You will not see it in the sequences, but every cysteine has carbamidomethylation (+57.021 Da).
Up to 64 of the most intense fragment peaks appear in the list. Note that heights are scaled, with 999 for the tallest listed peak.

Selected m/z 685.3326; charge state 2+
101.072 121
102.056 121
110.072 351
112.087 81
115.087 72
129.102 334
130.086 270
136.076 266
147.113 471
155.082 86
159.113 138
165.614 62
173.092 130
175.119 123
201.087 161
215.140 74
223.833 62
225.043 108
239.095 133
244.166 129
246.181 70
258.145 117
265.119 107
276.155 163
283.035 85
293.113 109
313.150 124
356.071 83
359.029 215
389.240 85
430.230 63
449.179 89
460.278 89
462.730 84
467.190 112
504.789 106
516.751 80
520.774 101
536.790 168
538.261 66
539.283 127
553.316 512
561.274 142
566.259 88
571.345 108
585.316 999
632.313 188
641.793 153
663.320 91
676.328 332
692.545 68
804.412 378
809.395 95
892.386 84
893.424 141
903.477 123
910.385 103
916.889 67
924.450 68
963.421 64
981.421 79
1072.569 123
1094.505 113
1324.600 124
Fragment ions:
| m/z | ion |
|---|---|
| 147.113 | y1 +K |
| 276.155 | y2 +E |
| 389.240 | y3 +L |
| 460.278 | y4 +A |
| 804.412 | y7 +SQE |
| 903.477 | y8 +V |
| 520.774 | y9^2+ +H |
| 201.087 | b2 +EA |
| 467.190 | b4 +EH |
| 566.259 | b5 +V |
| 910.385 | b8 +SQE |
| 981.421 | b9 +A |
| 1094.505 | b10 +L |
| 129.102 | y1-18 |
| 130.086 | y1-17 |
| 258.145 | y2-18 |
| 449.179 | b4-18 |
| 892.386 | b8-18 |
| 963.421 | b9-18 |
| 102.056 | a1 |
| 173.092 | a2 |
| 538.261 | a5 |
| 676.328 | parent-18^2+ |
| 101.072 | imm Q |
| 110.072 | imm H |
Suggested sequence: EAEHVSQEALEK
Confidence in the match: 99%
Runners-up: none in contention
Mods: none | Chemical formula: C57H92N16O23 | Theoretical neutral mass: 1368.6521 Da | Precursor mass error: -1.1 ppm | Cleavages seen: 8 of 11 | Observed mass: 1368.651 Da

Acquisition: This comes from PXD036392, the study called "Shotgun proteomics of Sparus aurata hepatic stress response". The sample was sourced from Sparus aurata. Proteins were cut into peptides with trypsin. Analysis was carried out on Q Exactive.